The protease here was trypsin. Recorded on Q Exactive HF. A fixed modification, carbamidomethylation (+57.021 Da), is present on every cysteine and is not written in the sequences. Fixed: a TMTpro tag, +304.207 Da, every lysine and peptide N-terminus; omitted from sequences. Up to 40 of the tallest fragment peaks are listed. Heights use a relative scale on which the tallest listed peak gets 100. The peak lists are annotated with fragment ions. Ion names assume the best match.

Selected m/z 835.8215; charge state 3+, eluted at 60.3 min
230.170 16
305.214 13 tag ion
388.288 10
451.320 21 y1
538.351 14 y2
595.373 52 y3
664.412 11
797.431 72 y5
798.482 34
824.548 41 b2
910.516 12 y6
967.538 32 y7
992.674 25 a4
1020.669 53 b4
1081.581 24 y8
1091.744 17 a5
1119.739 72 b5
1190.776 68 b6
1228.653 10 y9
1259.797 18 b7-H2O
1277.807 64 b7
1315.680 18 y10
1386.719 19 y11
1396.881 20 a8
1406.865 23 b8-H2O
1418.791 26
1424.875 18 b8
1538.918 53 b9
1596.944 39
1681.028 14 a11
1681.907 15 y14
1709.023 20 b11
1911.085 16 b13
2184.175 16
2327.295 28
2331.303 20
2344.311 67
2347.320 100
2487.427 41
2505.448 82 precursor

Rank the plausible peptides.
SKPVVASFNGLSDGSK [secure]

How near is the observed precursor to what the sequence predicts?
The calculated m/z equals 835.8213; accordingly, the error equals +0.3 ppm.

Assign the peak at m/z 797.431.
The identity of the m/z 797.431 peak is y5: the last 5 residues (SDGSK), charge 1+.